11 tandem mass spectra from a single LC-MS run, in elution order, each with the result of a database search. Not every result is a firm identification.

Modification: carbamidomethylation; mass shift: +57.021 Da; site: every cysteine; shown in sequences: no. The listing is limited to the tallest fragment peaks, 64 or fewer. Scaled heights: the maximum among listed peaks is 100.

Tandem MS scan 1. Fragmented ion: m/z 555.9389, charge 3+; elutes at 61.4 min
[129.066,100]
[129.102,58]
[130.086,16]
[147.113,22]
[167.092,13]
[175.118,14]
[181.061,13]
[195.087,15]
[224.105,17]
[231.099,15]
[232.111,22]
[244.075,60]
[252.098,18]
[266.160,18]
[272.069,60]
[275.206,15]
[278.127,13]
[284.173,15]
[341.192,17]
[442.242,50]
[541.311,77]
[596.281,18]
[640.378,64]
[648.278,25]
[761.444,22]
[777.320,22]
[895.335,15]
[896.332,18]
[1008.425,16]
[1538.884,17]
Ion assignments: 147.113 y1; 284.173 y2; 341.192 y3; 442.242 y4; 541.311 y5; 640.378 y6; 129.102 y1-H2O; 130.086 y1-NH3; 266.160 y2-H2O; 272.069 b2-H2O; 895.335 b8-H2O; 896.332 b8-NH3; 1008.425 b9-H2O; 167.092 internal GH-CO; 195.087 internal GH
Peptide matches:
1. ECATGHQELVVTGHK (0.90)
Molecular formula: C69H112N22O24S
Monoisotopic mass: 1664.7941 Da
Explained intensity: 55%
Backbone bonds with an ion: 6 of 14
Precursor neutral mass: 1664.795 Da

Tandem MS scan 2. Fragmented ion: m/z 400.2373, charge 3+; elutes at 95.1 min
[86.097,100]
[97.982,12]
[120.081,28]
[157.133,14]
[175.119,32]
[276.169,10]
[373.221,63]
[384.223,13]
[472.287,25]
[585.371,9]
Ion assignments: 175.119 y1; 276.169 y2; 373.221 y3; 472.287 y4; 585.371 y5; 384.223 b4; 157.133 a2; 86.097 immonium L/I
Peptide matches:
1. AIQAMVIVPTR (0.99)
Molecular formula: C53H95N15O14S
Monoisotopic mass: 1197.6904 Da
Explained intensity: 87%
Backbone bonds with an ion: 6 of 10
Precursor neutral mass: 1197.690 Da

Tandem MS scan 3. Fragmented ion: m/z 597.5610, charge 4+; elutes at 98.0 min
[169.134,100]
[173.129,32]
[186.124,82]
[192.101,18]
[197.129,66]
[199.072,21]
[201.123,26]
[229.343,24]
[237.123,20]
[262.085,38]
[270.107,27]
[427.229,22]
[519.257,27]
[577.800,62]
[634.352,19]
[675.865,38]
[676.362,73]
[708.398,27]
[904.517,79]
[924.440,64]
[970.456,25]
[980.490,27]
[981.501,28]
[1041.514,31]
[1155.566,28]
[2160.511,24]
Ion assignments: 970.456 y8; 1041.514 y9; 577.800 y10++; 675.865 y12++; 924.440 b9; 519.257 b10++
Peptide matches:
1. KHGGLGEMNIPVLADTNHQISR (0.60)
Precursor neutral mass: 2386.215 Da

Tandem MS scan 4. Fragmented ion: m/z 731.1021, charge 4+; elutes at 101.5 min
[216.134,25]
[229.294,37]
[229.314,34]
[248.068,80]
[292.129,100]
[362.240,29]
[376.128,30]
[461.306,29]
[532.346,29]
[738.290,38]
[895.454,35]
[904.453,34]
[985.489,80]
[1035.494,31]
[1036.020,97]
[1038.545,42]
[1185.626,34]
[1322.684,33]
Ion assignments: 362.240 y3; 461.306 y4; 532.346 y5; 1038.545 y10; 1185.626 y11; 1322.684 y12; 985.489 y17++; 1036.020 y18++; 248.068 b2; 376.128 b3; 738.290 b7; 895.454 y16-NH3++; 216.134 internal SK; 292.129 internal YQ
Peptide matches:
1. SCQAGYALTYQQDLHFGQSAYAVSKK (0.90)
Molecular formula: C129H193N35O41S
Monoisotopic mass: 2920.3814 Da
Explained intensity: 83%
Backbone bonds with an ion: 11 of 25
Precursor neutral mass: 2920.379 Da

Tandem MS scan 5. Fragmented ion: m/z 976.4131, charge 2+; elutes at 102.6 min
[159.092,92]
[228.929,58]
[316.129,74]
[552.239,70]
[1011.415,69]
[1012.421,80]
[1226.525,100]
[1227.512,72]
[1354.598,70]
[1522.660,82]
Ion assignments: 552.239 y4; 1011.415 y8; 1226.525 y10; 1522.660 y13; 316.129 b2; 159.092 immonium W; 1012.421 y8 13C
Peptide matches:
1. WENPAQNTACLDDFDR (0.90)
Molecular formula: C82H118N24O30S
Monoisotopic mass: 1950.8166 Da
Explained intensity: 74%
Backbone bonds with an ion: 5 of 15
Precursor neutral mass: 1950.812 Da

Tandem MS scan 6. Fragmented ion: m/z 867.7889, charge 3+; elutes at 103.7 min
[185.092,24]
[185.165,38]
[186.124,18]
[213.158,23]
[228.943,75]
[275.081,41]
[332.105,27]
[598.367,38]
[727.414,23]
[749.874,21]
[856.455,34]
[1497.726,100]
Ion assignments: 598.367 y5; 727.414 y6; 856.455 y7; 1497.726 y13; 213.158 b2; 185.165 a2; 186.124 internal GK
Peptide matches:
1. VLTTELVYGKPVDACVEEPQVVR (0.60)
Precursor neutral mass: 2600.345 Da

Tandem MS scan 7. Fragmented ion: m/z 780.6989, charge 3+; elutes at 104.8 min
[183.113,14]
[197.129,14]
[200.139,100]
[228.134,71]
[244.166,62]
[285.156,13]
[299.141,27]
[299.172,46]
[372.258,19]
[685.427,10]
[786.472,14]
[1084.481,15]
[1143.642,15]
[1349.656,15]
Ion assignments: 244.166 y2; 372.258 y3; 685.427 y6; 786.472 y7; 1349.656 y12; 228.134 b2; 299.172 b3; 200.139 a2
Peptide matches:
1. NLAMEETTTGEDDFTEAIKPK (0.90)
Molecular formula: C99H158N24O39S
Monoisotopic mass: 2339.0839 Da
Explained intensity: 78%
Backbone bonds with an ion: 7 of 20
Precursor neutral mass: 2339.075 Da

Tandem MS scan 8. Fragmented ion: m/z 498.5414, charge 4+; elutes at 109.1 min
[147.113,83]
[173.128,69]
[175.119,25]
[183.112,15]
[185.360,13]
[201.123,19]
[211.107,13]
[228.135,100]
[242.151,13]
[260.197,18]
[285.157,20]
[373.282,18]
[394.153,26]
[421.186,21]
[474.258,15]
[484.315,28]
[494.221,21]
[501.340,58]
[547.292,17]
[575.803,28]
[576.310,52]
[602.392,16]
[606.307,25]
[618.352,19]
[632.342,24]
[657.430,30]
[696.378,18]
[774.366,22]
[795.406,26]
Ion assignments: 147.113 y1; 260.197 y2; 373.282 y3; 501.340 y4; 657.430 y6; 228.135 b2; 547.292 b9++; 575.803 b10++; 632.342 b11++; 696.378 b13++; 484.315 y4-NH3; 211.107 b2-NH3; 242.151 internal QL; 285.157 internal GVQ
Peptide matches:
1. LNIKPNHEFGLAGVQLIK (0.99)
Molecular formula: C92H151N25O24
Monoisotopic mass: 1990.1364 Da
Explained intensity: 55%
Backbone bonds with an ion: 10 of 17
Precursor neutral mass: 1990.136 Da

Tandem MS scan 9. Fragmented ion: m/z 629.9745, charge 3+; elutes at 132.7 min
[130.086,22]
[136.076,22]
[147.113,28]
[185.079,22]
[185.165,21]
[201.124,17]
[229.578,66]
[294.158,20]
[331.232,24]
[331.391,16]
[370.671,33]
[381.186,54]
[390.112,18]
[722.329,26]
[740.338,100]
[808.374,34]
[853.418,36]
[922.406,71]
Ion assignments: 147.113 y1; 331.232 y3; 808.374 y7; 922.406 y8; 294.158 b3; 381.186 b4; 740.338 b7; 370.671 b7++; 853.418 b8; 130.086 y1-NH3; 722.329 b7-H2O
Peptide matches:
1. VGHSPFDILNDCMAALK (0.99)
Molecular formula: C82H130N22O25S2
Monoisotopic mass: 1886.9019 Da
Explained intensity: 71%
Backbone bonds with an ion: 8 of 16
Precursor neutral mass: 1886.902 Da

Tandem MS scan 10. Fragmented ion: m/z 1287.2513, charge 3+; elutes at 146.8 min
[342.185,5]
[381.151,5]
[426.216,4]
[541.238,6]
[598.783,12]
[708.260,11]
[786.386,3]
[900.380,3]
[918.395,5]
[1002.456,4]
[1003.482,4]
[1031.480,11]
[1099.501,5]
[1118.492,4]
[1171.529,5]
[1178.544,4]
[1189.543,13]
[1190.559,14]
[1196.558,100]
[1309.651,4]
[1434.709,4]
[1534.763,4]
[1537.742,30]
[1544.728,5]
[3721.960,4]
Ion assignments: 786.386 y7; 1002.456 y9; 1099.501 y10; 1196.558 y11; 598.783 y11++; 1309.651 y12; 1537.742 y14; 381.151 b4; 708.260 b7; 918.395 b9; 1031.480 b10; 1189.543 b12; 1178.544 y11-H2O; 900.380 b9-H2O; 1171.529 b12-H2O; 1003.482 a10; 342.185 internal PML; 426.216 internal APAW; 541.238 internal PAWAD
Peptide matches:
1. GDHAPDDPILSAPAWADFETSEPMLPPSESGFFSNK (0.90)
Molecular formula: C173H247N41O58S
Monoisotopic mass: 3858.7359 Da
Explained intensity: 87%
Backbone bonds with an ion: 11 of 35
Precursor neutral mass: 3858.732 Da

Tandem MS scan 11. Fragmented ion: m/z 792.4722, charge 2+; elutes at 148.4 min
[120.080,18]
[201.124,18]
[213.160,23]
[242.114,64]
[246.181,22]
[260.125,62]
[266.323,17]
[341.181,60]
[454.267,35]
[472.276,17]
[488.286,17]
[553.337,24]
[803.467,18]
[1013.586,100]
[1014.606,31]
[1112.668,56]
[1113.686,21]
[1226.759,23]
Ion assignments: 246.181 y2; 488.286 y4; 1112.668 y10; 260.125 b3; 472.276 b5; 242.114 b3-H2O; 341.181 b4-H2O; 454.267 b5-H2O; 553.337 b6-H2O; 201.124 internal TV; 213.160 internal VL
Peptide matches:
1. TGTVLVLDALLNQVK (0.90)
Molecular formula: C71H126N18O22
Monoisotopic mass: 1582.9294 Da
Explained intensity: 64%
Backbone bonds with an ion: 4 of 14
Precursor neutral mass: 1582.930 Da

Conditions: The sample was obtained from Caenorhabditis elegans. Experimental condition: material: whole animals, neuronal proteins labelled by TurboID; genotype: pan-neuronal pkc-1(A160E) gain of function; pan-neuronal TurboID; time: young adult; extract: streptavidin-enriched proteins, total peptides. The enzyme used for digestion was trypsin. Tandem mass spectra were obtained on Q Exactive HF by means of HCD fragmentation.